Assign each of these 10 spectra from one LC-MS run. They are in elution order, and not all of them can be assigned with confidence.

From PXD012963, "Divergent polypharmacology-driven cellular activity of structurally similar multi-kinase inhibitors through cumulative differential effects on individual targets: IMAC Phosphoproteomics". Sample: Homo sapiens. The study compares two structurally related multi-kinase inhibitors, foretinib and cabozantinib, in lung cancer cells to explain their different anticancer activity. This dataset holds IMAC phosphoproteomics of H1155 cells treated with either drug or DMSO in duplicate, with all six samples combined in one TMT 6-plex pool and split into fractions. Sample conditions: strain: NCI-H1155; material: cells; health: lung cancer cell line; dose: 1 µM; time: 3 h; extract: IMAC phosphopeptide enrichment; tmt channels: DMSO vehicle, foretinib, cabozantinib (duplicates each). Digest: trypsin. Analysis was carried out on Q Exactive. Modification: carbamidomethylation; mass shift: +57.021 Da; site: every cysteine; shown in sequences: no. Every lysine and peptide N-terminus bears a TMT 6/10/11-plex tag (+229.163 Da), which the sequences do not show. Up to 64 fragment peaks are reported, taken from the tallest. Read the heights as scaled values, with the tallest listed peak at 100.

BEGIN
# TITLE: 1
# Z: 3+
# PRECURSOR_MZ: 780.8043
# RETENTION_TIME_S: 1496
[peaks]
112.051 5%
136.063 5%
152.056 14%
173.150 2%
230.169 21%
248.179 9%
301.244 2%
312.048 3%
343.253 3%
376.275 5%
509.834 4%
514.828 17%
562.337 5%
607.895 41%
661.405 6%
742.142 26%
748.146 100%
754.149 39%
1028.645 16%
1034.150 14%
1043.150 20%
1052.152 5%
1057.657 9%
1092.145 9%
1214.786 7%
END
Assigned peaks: [(376.275, "y1+"), (562.337, "y3+"), (661.405, "y4+"), (509.834, "y5++"), (1214.786, "y7+"), (607.895, "y7++"), (343.253, "b1+"), (1028.645, "b6-H3PO4+"), (514.828, "b6-H3PO4++"), (748.146, "parent-H3PO4+++"), (230.169, "intact tag")]
Sequence: LATKSS(+79.97)PVKVGEK [high, 95%]

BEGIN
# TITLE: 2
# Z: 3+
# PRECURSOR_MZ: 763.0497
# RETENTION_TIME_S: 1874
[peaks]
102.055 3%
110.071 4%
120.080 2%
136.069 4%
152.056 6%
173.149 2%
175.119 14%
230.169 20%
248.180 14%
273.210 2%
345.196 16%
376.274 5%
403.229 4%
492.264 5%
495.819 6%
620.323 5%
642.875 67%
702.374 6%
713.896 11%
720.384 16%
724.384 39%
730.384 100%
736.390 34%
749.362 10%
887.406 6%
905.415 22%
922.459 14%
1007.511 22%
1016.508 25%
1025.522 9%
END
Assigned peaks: [(175.119, "y1+"), (403.229, "y3+"), (702.374, "y6+"), (642.875, "y9++"), (345.196, "b1+"), (492.264, "b2+"), (620.323, "b3+"), (749.362, "b4+"), (905.415, "b6-H3PO4+"), (730.384, "parent-H3PO4+++"), (102.055, "imm(E)"), (120.080, "imm(F)"), (230.169, "intact tag")]
Sequence: DFQESS(+79.97)PQKGLEVER [high, 85%]; DFQES(+79.97)SPQKGLEVER [very low, 15%]
The doubt is over which residue is modified.

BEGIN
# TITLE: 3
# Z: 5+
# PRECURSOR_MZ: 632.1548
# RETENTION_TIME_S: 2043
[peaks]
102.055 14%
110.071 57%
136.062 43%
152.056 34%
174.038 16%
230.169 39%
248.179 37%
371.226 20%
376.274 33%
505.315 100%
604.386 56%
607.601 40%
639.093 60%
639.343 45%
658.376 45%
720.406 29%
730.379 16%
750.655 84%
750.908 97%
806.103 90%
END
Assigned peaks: [(376.274, "y1+"), (505.315, "y2+"), (604.386, "y3+"), (371.226, "y4++"), (730.379, "b4+"), (658.376, "b7++"), (720.406, "b12+++"), (806.103, "b14+++"), (102.055, "imm(E)"), (110.071, "imm(H)"), (230.169, "intact tag")]
Sequence: LEEEEKVVEEEKQEHVEK [high, 90%]

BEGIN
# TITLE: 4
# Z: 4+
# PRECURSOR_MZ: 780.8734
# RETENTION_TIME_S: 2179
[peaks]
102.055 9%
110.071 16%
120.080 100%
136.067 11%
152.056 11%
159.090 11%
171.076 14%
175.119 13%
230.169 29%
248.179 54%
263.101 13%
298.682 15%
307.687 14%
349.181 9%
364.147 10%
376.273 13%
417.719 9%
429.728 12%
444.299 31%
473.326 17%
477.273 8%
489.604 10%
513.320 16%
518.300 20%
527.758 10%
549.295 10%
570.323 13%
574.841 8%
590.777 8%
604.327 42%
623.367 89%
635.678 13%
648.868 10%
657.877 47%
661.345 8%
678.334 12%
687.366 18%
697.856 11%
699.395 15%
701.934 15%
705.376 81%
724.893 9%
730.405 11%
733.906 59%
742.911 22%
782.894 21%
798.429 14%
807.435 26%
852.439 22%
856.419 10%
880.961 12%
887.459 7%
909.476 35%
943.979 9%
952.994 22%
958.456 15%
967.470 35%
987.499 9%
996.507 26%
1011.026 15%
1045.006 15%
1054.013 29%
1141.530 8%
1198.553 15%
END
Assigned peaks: [(175.119, "y1+"), (349.181, "y3+"), (549.295, "y5+"), (678.334, "y6+"), (518.300, "y7++"), (574.841, "y8++"), (623.367, "y9++"), (444.299, "b2+"), (604.327, "b3+"), (705.376, "b4+"), (852.439, "b5+"), (967.470, "b6+"), (1141.530, "b8+"), (1198.553, "b9+"), (657.877, "y10-H3PO4++"), (697.856, "y10-H2O++"), (687.366, "b4-H2O+"), (263.101, "internal FD"), (364.147, "internal TFD"), (102.055, "imm(E)"), (120.080, "imm(F)"), (230.169, "intact tag")]
Sequence: TICTFDSSGFESM(+15.99)S(+79.97)PIKETVSSR [high, 95%]

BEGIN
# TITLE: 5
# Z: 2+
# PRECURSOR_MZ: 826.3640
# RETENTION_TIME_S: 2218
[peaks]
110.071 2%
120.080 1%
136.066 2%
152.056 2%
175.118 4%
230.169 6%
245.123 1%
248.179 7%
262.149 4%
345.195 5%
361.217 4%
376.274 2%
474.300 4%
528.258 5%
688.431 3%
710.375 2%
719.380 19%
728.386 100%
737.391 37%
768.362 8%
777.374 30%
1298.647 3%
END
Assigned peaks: [(175.118, "y1+"), (262.149, "y2+"), (361.217, "y3+"), (474.300, "y4+"), (688.431, "y6+"), (345.195, "b1+"), (245.123, "y2-NH3+"), (528.258, "b4-H3PO4+"), (777.374, "parent-H3PO4++"), (230.169, "intact tag")]
Sequence: DGGS(+79.97)GNS(+79.97)TIIVSR [high, 95%]

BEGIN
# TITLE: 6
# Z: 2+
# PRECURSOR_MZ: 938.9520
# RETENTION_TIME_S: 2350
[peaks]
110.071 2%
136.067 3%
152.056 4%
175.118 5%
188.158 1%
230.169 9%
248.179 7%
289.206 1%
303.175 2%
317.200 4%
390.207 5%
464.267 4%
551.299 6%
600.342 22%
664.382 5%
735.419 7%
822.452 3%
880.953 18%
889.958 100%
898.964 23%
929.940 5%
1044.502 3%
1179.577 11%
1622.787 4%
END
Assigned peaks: [(175.118, "y1+"), (303.175, "y2+"), (390.207, "y3+"), (600.342, "y5+"), (317.200, "b1+"), (464.267, "b2+"), (551.299, "b3+"), (664.382, "b4+"), (735.419, "b5+"), (822.452, "b6+"), (1044.502, "y10-H3PO4+"), (1179.577, "b10-H3PO4+"), (289.206, "a1+"), (889.958, "parent-H3PO4++"), (929.940, "parent-H2O++"), (230.169, "intact tag")]
Sequence: SFSLASSSNS(+79.97)PISQR [moderate, 80%]; SFSLASSS(+79.97)NSPISQR [very low, 10%]; SFSLASS(+79.97)SNSPISQR [very low, 10%]
The doubt is over which residue is modified.

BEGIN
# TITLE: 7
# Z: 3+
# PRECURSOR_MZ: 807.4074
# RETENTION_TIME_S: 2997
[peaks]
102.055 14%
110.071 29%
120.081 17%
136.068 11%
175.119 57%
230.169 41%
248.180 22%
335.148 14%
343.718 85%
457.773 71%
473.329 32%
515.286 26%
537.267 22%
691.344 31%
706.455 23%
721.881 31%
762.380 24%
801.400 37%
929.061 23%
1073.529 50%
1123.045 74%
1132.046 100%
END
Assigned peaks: [(175.119, "y1+"), (343.718, "y5++"), (457.773, "y7++"), (515.286, "y8++"), (721.881, "y12++"), (691.344, "b5+"), (762.380, "b6+"), (801.400, "parent-H2O+++"), (102.055, "imm(E)"), (230.169, "intact tag")]
Sequence: SSTGEASENGLEDIDRILER [high, 90%]

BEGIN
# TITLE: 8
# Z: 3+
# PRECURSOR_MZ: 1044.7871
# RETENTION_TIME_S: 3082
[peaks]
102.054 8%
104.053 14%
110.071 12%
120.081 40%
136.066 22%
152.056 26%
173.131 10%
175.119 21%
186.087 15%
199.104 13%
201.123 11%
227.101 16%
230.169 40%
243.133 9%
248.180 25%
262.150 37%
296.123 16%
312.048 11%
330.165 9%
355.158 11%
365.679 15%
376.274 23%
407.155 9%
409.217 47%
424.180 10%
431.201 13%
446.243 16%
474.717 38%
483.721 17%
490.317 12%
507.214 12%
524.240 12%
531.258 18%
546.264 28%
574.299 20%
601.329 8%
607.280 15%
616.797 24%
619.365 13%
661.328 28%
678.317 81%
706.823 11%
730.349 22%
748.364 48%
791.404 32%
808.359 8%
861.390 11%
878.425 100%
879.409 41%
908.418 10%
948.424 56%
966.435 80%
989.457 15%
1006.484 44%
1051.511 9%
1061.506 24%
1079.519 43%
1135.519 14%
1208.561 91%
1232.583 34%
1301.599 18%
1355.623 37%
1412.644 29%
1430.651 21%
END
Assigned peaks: [(175.119, "y1+"), (262.150, "y2+"), (409.217, "y3+"), (524.240, "y4+"), (446.243, "b2+"), (574.299, "b3+"), (661.328, "b4+"), (748.364, "b5+"), (879.409, "b6+"), (966.435, "b7+"), (1079.519, "b8+"), (1208.561, "b9+"), (1355.623, "b10+"), (1412.644, "b11+"), (507.214, "y4-NH3+"), (607.280, "y5-CH4SO+"), (678.317, "y6-CH4SO+"), (791.404, "y7-CH4SO+"), (730.349, "b5-H2O+"), (861.390, "b6-H2O+"), (948.424, "b7-H2O+"), (1061.506, "b8-H2O+"), (186.087, "internal GQ"), (201.123, "internal SI"), (227.101, "internal PE"), (243.133, "internal IE"), (330.165, "internal SIE"), (355.158, "internal PEQ"), (102.054, "imm(E)"), (104.053, "imm(M)"), (120.081, "imm(F)"), (230.169, "intact tag")]
Sequence: SEQSSMSIEFGQESPEQS(+79.97)LAM(+15.99)DFSR [low, 60%]; SEQSSMSIEFGQES(+79.97)PEQSLAM(+15.99)DFSR [low, 40%]
The doubt is over which residue is modified.

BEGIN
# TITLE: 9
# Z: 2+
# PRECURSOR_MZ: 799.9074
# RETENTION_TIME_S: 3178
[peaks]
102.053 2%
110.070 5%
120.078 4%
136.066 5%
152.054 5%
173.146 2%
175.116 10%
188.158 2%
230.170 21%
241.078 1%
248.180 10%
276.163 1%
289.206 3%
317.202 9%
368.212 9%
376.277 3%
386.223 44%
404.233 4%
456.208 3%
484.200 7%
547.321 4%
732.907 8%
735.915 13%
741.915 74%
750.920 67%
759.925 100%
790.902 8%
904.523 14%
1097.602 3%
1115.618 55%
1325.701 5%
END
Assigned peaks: [(175.116, "y1+"), (276.163, "y2+"), (547.321, "y5+"), (404.233, "y7++"), (904.523, "y8+"), (1115.618, "y10+"), (317.202, "b1+"), (484.200, "b2+"), (1097.602, "y10-H2O+"), (386.223, "b2-H3PO4+"), (289.206, "a1+"), (456.208, "a2+"), (750.920, "parent-H3PO4++"), (790.902, "parent-H2O++"), (120.078, "imm(F)"), (230.170, "intact tag")]
Sequence: SS(+79.97)PNPFITGLTR [very high, 99%]

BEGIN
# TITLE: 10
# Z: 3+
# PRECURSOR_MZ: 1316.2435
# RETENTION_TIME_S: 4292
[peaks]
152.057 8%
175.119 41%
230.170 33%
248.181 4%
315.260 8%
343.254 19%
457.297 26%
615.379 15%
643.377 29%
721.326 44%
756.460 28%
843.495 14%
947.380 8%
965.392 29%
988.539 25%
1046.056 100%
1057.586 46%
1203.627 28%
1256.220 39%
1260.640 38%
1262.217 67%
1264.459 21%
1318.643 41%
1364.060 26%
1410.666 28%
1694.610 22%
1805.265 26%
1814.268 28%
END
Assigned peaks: [(175.119, "y1+"), (343.254, "b1+"), (457.297, "b2+"), (643.377, "b3+"), (756.460, "b4+"), (843.495, "b5+"), (1057.586, "b7+"), (988.539, "b12++"), (1046.056, "b13++"), (1203.627, "b15++"), (1318.643, "b17++"), (721.326, "y6-CH4SO+"), (965.392, "y8-CH4SO+"), (1410.666, "b19-H3PO4++"), (315.260, "a1+"), (615.379, "a3+"), (230.170, "intact tag")]
Sequence: LNWLSVDFNNWKDWEDDS(+79.97)DEDM(+15.99)SNFDR [low, 55%]; LNWLSVDFNNWKDWEDDSDEDM(+15.99)S(+79.97)NFDR [very low, 35%]
The doubt is over which residue is modified.